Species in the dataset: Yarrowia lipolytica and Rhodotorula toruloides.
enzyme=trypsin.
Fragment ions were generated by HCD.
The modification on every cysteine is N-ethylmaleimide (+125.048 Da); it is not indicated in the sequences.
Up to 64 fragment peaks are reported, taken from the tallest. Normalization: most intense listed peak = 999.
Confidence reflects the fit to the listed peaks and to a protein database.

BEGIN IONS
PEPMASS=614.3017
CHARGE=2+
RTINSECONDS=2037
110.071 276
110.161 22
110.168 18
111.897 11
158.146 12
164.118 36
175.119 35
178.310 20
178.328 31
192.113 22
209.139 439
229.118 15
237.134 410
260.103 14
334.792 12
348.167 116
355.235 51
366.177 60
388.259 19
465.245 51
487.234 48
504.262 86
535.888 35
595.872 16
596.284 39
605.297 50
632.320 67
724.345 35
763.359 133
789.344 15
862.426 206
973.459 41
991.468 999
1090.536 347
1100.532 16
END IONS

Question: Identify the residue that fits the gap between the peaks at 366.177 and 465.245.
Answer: They sit 99.068 apart, and that matches valine (V) (residue mass 99.068).

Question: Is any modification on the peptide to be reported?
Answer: No, there is none to report.

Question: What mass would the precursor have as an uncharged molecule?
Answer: 1226.589 Da [(m/z − 1.00728) × 2].

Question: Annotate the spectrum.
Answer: 991.468 is y8, 209.139 is a2, 237.134 is b2, 1090.536 is y9, 110.071 is imm. H, 862.426 is y7, 763.359 is y6, 348.167 is b3-H2O, 504.262 is y4, 632.320 is y5, 366.177 is b3, 465.245 is b4, 605.297 is precursor-H2O^2, 487.234 is y4-NH3, 973.459 is y8-H2O, 596.284 is b5, 724.345 is b6, 175.119 is y1, 229.118 is int. VE

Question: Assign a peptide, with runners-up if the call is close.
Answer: HVEVMQPTMR, probability 0.99

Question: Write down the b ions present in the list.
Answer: b2, b3, b4, b5 and b6.